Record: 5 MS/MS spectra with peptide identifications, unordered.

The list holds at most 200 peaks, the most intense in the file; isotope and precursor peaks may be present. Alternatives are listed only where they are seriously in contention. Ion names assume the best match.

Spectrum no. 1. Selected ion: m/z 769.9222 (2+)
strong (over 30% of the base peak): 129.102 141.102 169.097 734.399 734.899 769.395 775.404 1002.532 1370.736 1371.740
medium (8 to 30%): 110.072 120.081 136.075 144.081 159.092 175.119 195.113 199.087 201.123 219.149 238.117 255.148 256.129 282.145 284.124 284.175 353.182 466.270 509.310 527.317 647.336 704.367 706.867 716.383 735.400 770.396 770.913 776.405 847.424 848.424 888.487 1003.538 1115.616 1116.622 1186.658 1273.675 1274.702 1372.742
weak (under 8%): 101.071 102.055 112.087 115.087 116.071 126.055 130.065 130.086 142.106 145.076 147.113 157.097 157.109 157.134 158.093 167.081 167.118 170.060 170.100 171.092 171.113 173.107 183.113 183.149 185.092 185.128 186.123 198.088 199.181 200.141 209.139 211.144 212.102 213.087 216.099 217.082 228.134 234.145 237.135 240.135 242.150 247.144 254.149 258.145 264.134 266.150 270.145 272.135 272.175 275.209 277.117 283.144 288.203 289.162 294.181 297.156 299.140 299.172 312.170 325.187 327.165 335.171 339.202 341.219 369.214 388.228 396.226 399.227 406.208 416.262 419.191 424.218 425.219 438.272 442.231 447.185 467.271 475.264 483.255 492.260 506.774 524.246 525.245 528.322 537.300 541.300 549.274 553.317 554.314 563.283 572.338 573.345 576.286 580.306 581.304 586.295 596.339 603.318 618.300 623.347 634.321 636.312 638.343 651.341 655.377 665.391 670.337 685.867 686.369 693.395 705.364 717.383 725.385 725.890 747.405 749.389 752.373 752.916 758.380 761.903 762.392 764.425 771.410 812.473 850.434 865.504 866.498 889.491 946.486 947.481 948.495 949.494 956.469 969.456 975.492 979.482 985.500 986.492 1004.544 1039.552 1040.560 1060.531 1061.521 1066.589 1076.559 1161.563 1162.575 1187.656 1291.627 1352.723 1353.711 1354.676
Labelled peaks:
| m/z | ion |
|---|---|
| 175.12 | y1+ +R |
| 289.16 | y2+ +N |
| 388.23 | y3+ +V |
| 475.26 | y4+ +S |
| 603.32 | y5+ +Q |
| 704.37 | y6+ +T |
| 775.40 | y7+ +A |
| 888.49 | y8+ +I |
| 1002.53 | y9+ +N |
| 1115.62 | y10+ +L |
| 1186.66 | y11+ +A |
| 1273.68 | y12+ +S |
| 1370.74 | y13+ +P |
| 685.87 | y13++ |
| 734.40 | y14++ +P |
| 169.10 | b2+ +AP |
| 266.15 | b3+ +P |
| 353.18 | b4+ +S |
| 424.22 | b5+ +A |
| 537.30 | b6+ +L |
| 651.34 | b7+ +N |
| 764.43 | b8+ +I |
| 157.11 | y1-H2O+ |
| 158.09 | y1-NH3+ |
| 272.14 | y2-NH3+ |
| 586.30 | y5-NH3+ |
| 758.38 | y7-NH3+ |
| 985.50 | y9-NH3+ |
| 1352.72 | y13-H2O+ |
| 1353.71 | y13-NH3+ |
| 725.39 | y14-H2O++ |
| 335.17 | b4-H2O+ |
| 406.21 | b5-H2O+ |
| 634.32 | b7-NH3+ |
| 747.41 | b8-NH3+ |
| 141.10 | a2+ |
| 325.19 | a4+ |
| 396.23 | a5+ |
| 509.31 | a6+ |
| 623.35 | a7+ |
| 157.10 | PS-CO internal |
| 157.13 | AL-CO internal |
| 167.08 | PS-H2O internal |
| 167.12 | PP-CO internal |
| 185.09 | PS internal |
| 185.13 | AL internal |
| 195.11 | PP internal |
| 198.09 | QS-H2O internal |
| 200.14 | LN-CO internal |
| 216.10 | QS internal |
| 228.13 | LN internal |
| 238.12 | PSA-H2O internal |
| 256.13 | PSA internal |
| 264.13 | PPS-H2O internal |
| 282.15 | PPS internal |
| 299.17 | ALN internal |
| 341.22 | LNI internal |
| 369.21 | PSAL internal |
| 483.26 | PSALN internal |
| 580.31 | PPSALN internal |
| 596.34 | PSALNI internal |
| 101.07 | imm Q |
| 112.09 | imm R-NH3 |
| 142.11 | a2+ M+1 |
| 170.10 | b2+ M+1 |
| 425.22 | b5+ M+1 |
| 581.30 | PPSALN internal M+1 |
| 686.37 | y13++ M+1 |
| 705.36 | y6+ M+1 |
| 725.89 | y14-H2O++ M+1 |
| 734.90 | y14++ M+1 |
| 735.40 | y14++ M+2 |
| 776.41 | y7+ M+1 |
| 889.49 | y8+ M+1 |
| 1003.54 | y9+ M+1 |
| 1004.54 | y9+ M+2 |
| 1116.62 | y10+ M+1 |
| 1187.66 | y11+ M+1 |
| 1371.74 | y13+ M+1 |
| 1372.74 | y13+ M+2 |
Peptide matches:
1. APPSALNIATQSVNR	0.99
Calculated mass: 1537.8213 Da
Precursor error: +5.6 ppm
Matched intensity: 59%

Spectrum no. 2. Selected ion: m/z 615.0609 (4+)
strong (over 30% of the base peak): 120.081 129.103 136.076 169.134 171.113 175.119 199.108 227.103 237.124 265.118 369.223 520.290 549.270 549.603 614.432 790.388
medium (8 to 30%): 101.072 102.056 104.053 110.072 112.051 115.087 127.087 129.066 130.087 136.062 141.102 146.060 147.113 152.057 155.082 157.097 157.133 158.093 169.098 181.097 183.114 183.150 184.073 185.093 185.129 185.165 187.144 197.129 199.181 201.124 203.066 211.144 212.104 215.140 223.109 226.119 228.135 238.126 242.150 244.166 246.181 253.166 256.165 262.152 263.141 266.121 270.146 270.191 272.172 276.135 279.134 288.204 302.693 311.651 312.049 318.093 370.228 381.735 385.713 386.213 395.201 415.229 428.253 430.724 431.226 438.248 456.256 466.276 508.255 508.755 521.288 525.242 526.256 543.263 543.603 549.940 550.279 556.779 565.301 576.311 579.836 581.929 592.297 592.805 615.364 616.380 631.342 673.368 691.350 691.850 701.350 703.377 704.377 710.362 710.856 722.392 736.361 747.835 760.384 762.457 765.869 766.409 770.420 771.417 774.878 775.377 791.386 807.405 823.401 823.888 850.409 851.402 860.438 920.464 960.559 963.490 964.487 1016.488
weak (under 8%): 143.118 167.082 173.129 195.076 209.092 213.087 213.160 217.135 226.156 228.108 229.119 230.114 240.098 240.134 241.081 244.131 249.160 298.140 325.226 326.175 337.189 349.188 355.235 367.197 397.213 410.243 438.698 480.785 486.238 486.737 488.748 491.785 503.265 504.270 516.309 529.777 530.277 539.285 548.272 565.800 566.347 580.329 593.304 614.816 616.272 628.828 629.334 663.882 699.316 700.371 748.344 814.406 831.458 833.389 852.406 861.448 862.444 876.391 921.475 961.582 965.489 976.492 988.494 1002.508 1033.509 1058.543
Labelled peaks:
| m/z | ion |
|---|---|
| 175.12 | y1+ +R |
| 272.17 | y2+ +P |
| 369.22 | y3+ +P |
| 860.44 | y7+ |
| 430.72 | y7++ |
| 1058.54 | y9+ +PT |
| 529.78 | y9++ |
| 628.83 | y11++ +PT |
| 691.35 | y19+++ |
| 736.36 | b6+ |
| 807.41 | b7+ +A |
| 1033.51 | b9+ +PE |
| 158.09 | y1-NH3+ |
| 438.25 | y4-H3PO4+ |
| 566.35 | y5-H3PO4+ |
| 762.46 | y7-H3PO4+ |
| 381.74 | y7-H3PO4++ |
| 960.56 | y9-H3PO4+ |
| 480.79 | y9-H3PO4++ |
| 579.84 | y11-H3PO4++ |
| 663.88 | y13-H3PO4++ |
| 240.10 | b2-H2O+ |
| 241.08 | b2-NH3+ |
| 525.24 | b4-NH3+ |
| 311.65 | b5-NH3++ |
| 790.39 | b7-NH3+ |
| 395.20 | b7-H2O++ |
| 1016.49 | b9-NH3+ |
| 508.26 | b9-H2O++ |
| 556.78 | b10-H2O++ |
| 592.30 | b11-H2O++ |
| 691.85 | b13-NH3++ |
| 101.07 | a1+ |
| 230.11 | a2+ |
| 270.15 | APT internal |
| 298.14 | APE internal |
| 367.20 | PAPT internal |
| 565.30 | PAPTPT internal |
| 102.06 | imm E |
| 370.23 | y3+ M+1 |
| 431.23 | y7++ M+1 |
| 508.76 | b9-H2O++ M+1 |
| 530.28 | y9++ M+1 |
| 629.33 | y11++ M+1 |
| 791.39 | b7-NH3+ M+1 |
| 861.45 | y7+ M+1 |
| 862.44 | y7+ M+2 |
Peptide matches:
1. QEQRPPAPEPAPTPTPVKS[Phospho]PPR	0.90
Calculated mass: 2456.2213 Da
Precursor error: -2.8 ppm
Matched intensity: 21%

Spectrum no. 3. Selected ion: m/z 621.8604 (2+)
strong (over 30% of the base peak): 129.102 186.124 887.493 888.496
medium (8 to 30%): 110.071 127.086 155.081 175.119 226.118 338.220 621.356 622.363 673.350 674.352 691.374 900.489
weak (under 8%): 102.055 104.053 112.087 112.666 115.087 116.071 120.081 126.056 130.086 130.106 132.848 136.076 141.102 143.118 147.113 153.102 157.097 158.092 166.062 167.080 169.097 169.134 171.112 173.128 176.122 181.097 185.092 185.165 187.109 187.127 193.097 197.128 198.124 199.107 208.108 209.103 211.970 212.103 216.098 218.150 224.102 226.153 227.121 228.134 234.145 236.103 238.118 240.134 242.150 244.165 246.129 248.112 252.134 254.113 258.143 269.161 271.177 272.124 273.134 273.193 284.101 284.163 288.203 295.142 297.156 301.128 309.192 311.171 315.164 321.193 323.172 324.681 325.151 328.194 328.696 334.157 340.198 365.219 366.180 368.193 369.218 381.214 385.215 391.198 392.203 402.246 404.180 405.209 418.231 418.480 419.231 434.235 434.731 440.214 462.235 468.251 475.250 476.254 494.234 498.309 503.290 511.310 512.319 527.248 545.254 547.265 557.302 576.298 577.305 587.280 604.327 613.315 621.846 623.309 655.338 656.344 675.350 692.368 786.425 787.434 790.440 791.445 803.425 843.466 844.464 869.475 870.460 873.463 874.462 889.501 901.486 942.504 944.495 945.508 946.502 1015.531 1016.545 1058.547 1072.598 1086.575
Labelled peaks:
| m/z | ion |
|---|---|
| 175.12 | y1+ +R |
| 288.20 | y2+ +L |
| 402.25 | y3+ +N |
| 503.29 | y4+ +T |
| 691.37 | y6+ +ST |
| 790.44 | y7+ +V |
| 887.49 | y8+ +P |
| 1072.60 | y10+ +GK |
| 171.11 | b2+ +GL |
| 228.13 | b3+ +G |
| 158.09 | y1-NH3+ |
| 271.18 | y2-NH3+ |
| 385.22 | y3-NH3+ |
| 869.48 | y8-H2O+ |
| 870.46 | y8-NH3+ |
| 153.10 | b2-H2O+ |
| 338.22 | b4-H2O+ |
| 143.12 | a2+ |
| 404.18 | STTN internal |
| 112.09 | imm R-NH3 |
| 176.12 | y1+ M+1 |
| 791.45 | y7+ M+1 |
| 888.50 | y8+ M+1 |
| 889.50 | y8+ M+2 |
Peptide matches:
1. GLGKPVSTTNLR	0.99
Calculated mass: 1241.7092 Da
Precursor error: -2.4 ppm
Matched intensity: 28%

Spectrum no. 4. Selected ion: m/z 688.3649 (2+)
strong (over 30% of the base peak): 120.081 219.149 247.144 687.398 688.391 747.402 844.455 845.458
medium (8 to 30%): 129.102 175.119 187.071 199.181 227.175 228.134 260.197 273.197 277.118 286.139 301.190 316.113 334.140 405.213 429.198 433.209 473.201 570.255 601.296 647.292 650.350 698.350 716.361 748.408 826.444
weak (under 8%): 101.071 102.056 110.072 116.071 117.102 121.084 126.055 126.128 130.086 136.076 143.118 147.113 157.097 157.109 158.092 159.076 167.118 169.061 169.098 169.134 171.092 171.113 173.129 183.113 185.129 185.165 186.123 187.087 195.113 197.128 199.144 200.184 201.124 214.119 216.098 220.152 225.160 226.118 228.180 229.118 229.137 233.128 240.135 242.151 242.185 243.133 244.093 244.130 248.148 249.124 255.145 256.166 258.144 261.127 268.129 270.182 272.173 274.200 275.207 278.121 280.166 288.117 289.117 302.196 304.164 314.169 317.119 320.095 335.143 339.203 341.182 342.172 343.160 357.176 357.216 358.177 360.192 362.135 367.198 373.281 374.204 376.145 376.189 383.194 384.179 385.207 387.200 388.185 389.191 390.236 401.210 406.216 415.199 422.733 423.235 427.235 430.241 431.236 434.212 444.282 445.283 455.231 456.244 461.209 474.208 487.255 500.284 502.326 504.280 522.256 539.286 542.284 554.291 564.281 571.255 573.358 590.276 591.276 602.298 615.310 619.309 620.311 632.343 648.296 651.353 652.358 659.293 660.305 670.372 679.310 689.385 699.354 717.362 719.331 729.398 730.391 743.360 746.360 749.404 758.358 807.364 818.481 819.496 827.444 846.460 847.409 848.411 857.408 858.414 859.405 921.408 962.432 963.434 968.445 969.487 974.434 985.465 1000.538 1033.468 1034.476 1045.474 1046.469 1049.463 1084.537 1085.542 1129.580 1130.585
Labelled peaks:
| m/z | ion |
|---|---|
| 147.11 | y1+ +K |
| 275.21 | y2+ +K |
| 390.24 | y3+ +D |
| 650.35 | y5+ +PY |
| 747.40 | y6+ +P |
| 374.20 | y6++ |
| 844.46 | y7+ +P |
| 422.73 | y7++ |
| 1000.54 | y9+ +GV |
| 1129.58 | y10+ +E |
| 247.14 | b2+ +VF |
| 376.19 | b3+ +E |
| 433.21 | b4+ +G |
| 615.31 | b11++ |
| 129.10 | y1-H2O+ |
| 130.09 | y1-NH3+ |
| 632.34 | y5-H2O+ |
| 729.40 | y6-H2O+ |
| 826.44 | y7-H2O+ |
| 358.18 | b3-H2O+ |
| 415.20 | b4-H2O+ |
| 219.15 | a2+ |
| 405.21 | a4+ |
| 157.10 | GV internal |
| 159.08 | EG-CO internal |
| 167.12 | PP-CO internal |
| 169.06 | EG-H2O internal |
| 169.13 | VP-CO internal |
| 187.07 | EG internal |
| 195.11 | PP internal |
| 197.13 | VP internal |
| 244.13 | DK internal |
| 249.12 | FE-CO internal |
| 268.13 | EGV-H2O internal |
| 277.12 | FE internal |
| 286.14 | EGV internal |
| 334.14 | FEG internal |
| 383.19 | EGVP internal |
| 455.23 | PPPY internal |
| 473.20 | PPYD internal |
| 570.26 | PPPYD internal |
| 601.30 | PPYDK internal |
| 698.35 | PPPYDK internal |
| 102.06 | imm E |
| 120.08 | imm F |
| 136.08 | imm Y |
| 121.08 | imm F M+1 |
| 220.15 | a2+ M+1 |
| 248.15 | b2+ M+1 |
| 278.12 | FE internal M+1 |
| 335.14 | FEG internal M+1 |
| 406.22 | a4+ M+1 |
| 423.24 | y7++ M+1 |
| 434.21 | b4+ M+1 |
| 474.21 | PPYD internal M+1 |
| 571.26 | PPPYD internal M+1 |
| 602.30 | PPYDK internal M+1 |
| 651.35 | y5+ M+1 |
| 652.36 | y5+ M+2 |
| 699.35 | PPPYDK internal M+1 |
| 748.41 | y6+ M+1 |
| 827.44 | y7-H2O+ M+1 |
| 845.46 | y7+ M+1 |
| 846.46 | y7+ M+2 |
| 1130.59 | y10+ M+1 |
Peptide matches:
1. VFEGVPPPYDKK	0.99
Calculated mass: 1374.7184 Da
Precursor error: -2.3 ppm
Matched intensity: 59%

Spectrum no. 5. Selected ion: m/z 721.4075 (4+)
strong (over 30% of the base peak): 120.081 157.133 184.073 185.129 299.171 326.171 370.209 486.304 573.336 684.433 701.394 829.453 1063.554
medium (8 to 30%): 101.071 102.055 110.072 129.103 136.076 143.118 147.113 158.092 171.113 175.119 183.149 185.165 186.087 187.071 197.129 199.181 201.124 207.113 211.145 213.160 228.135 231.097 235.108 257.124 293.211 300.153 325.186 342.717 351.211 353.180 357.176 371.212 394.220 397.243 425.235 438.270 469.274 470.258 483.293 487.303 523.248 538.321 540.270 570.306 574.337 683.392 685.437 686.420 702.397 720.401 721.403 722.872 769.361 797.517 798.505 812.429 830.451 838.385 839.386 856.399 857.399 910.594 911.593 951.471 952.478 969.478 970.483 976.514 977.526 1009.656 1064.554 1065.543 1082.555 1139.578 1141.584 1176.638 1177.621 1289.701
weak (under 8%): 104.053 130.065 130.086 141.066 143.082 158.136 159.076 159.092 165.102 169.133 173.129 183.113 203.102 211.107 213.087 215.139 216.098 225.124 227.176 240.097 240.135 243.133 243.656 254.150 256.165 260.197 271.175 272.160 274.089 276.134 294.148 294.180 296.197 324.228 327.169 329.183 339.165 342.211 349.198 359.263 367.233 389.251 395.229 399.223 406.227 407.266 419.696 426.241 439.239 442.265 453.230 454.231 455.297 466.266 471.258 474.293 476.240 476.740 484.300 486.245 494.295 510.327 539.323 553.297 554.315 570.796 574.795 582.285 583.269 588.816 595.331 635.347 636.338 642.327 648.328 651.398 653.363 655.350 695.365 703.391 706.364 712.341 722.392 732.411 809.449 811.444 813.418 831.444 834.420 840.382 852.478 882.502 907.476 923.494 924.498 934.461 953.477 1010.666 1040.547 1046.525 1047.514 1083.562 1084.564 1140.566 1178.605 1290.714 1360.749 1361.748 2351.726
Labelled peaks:
| m/z | ion |
|---|---|
| 175.12 | y1+ +R |
| 389.25 | y3+ +TI |
| 486.30 | y4+ +P |
| 243.66 | y4++ |
| 573.34 | y5+ +S |
| 701.39 | y6+ +Q |
| 829.45 | y7+ +Q |
| 976.51 | y8+ +F |
| 1063.55 | y9+ +S |
| 1176.64 | y10+ +L |
| 1360.75 | y12+ +AL |
| 185.13 | b2+ +AL |
| 299.17 | b3+ +N |
| 370.21 | b4+ +A |
| 483.29 | b5+ +L |
| 158.09 | y1-NH3+ |
| 469.27 | y4-NH3+ |
| 811.44 | y7-H2O+ |
| 812.43 | y7-NH3+ |
| 406.23 | y7-H2O++ |
| 1046.53 | y9-NH3+ |
| 353.18 | b4-NH3+ |
| 466.27 | b5-NH3+ |
| 553.30 | b6-NH3+ |
| 653.36 | b7-H2O+ |
| 157.13 | a2+ |
| 271.18 | a3+ |
| 342.21 | a4+ |
| 455.30 | a5+ |
| 721.40 | prec++++ |
| 254.15 | ALS-H2O internal |
| 256.17 | AAL internal |
| 257.12 | NAA internal |
| 272.16 | ALS internal |
| 324.23 | PLI internal |
| 339.17 | ELN-H2O internal |
| 357.18 | ELN internal |
| 399.22 | LSTP internal |
| 554.32 | PLITE internal |
| 101.07 | imm Q |
| 102.06 | imm E |
| 120.08 | imm F |
| 158.14 | a2+ M+1 |
| 371.21 | b4+ M+1 |
| 484.30 | b5+ M+1 |
| 487.30 | y4+ M+1 |
| 574.34 | y5+ M+1 |
| 702.40 | y6+ M+1 |
| 830.45 | y7+ M+1 |
| 977.53 | y8+ M+1 |
| 1064.55 | y9+ M+1 |
| 1361.75 | y12+ M+1 |
Peptide matches:
1. ALNALSTPLITELNAALLSFQQSPTIR	0.99
Calculated mass: 2881.5913 Da
Precursor error: +3.3 ppm
Matched intensity: 40%

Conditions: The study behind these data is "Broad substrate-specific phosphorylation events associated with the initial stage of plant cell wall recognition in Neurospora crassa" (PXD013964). Source organism: Neurospora crassa. The proteins underwent trypsin digestion. Data were collected on Q Exactive.